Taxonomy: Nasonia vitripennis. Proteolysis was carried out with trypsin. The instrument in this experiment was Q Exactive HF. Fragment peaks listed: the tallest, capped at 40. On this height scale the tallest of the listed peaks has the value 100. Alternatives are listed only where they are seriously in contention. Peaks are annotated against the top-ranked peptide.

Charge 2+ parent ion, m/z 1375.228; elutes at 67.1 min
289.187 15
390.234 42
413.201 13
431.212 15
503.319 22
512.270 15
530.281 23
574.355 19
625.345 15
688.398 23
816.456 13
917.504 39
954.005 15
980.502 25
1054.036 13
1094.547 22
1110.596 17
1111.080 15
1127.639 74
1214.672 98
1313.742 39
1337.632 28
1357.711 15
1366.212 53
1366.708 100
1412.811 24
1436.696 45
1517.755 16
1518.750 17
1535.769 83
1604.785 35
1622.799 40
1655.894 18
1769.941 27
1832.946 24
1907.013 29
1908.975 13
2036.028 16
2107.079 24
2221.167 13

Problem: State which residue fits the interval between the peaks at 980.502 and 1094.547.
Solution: gap=114.045; residue=asparagine (N); residue mass=114.043

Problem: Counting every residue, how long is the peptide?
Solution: It contains 26 residues.

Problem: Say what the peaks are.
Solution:
289.187 y3
390.234 y4
503.319 y5
574.355 y6
688.398 y7
816.456 y8
917.504 y9
1127.639 y11
1214.672 y12
1313.742 y13
1412.811 y14
1655.894 y16
1769.941 y17
1907.013 y18
954.005 y18 2+
2036.028 y19
2107.079 y20
1054.036 y20 2+
431.212 b4
530.281 b5
980.502 b9
1094.547 b10
1337.632 b12
1436.696 b13
1535.769 b14
1622.799 b15
1832.946 b17
413.201 b4-H2O
512.270 b5-H2O
1517.755 b14-H2O
1518.750 b14-NH3
1604.785 b15-H2O
1366.212 parent-H2O 2+
1366.708 parent-NH3 2+

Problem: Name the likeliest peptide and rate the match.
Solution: ESTLVIAEHNNEVVSPITQNALTAAK
Chance of being right: 0.99

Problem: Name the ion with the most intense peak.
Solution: What appears at m/z 1366.708 is parent-NH3 2+, namely the whole peptide after loss of ammonia.

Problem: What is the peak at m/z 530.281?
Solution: Peak at m/z 530.281, assigned b5: the first 5 residues (ESTLV), charge 1+.

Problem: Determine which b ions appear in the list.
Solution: b4, b5, b9, b10, b12, b13, b14, b15 and b17.

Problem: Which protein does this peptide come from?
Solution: Electron transfer flavoprotein subunit alpha (A0A7M7ISG8), residues 23 to 48.